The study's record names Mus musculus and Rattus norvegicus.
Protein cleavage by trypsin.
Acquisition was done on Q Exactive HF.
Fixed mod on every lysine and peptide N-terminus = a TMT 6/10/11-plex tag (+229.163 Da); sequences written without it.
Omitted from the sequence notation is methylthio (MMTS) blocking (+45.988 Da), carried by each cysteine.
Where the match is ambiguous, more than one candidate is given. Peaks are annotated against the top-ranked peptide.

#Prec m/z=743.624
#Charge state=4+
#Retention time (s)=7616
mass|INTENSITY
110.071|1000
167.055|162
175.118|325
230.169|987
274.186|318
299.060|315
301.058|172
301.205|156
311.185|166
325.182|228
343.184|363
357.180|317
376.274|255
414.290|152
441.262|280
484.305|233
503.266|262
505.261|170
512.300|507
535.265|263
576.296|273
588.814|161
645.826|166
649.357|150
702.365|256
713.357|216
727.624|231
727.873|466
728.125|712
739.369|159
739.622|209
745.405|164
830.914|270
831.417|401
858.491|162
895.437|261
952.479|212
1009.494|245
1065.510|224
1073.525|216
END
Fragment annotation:
immonium H	110.071
whole tag	230.169
b4 2+	357.180
y1	376.274
b2-CH4SO	441.262
b2	505.261
b3-CH4SO	512.300
b7 2+	535.265
b3	576.296
y9 2+	645.826
b4-CH4SO	649.357
y10 2+	702.365
b4	713.357
precursor-CH4SO 4+	727.624
precursor-CH4SO 4+ isotope	727.873
precursor-CH4SO 4+ 2nd isotope	728.125
precursor-NH3 4+	739.369
precursor-NH3 4+ isotope	739.622
y12 2+	830.914
y12 2+ isotope	831.417
y13 2+	895.437
y15 2+	1009.494
y16 2+	1073.525
Peptide: M[Oxidation]QAHIQDLEEQLDEEEGARQK
Posterior probability: 99%
Close rivals: nothing close
Chemical formula: C118[13C]8H205N33[15N]2O45S; Calculated monoisotopic mass: 2970.4759 Da; Matched intensity: 68%; Backbone bonds with an ion: 11 of 20; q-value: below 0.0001; Neutral mass: 2970.467 Da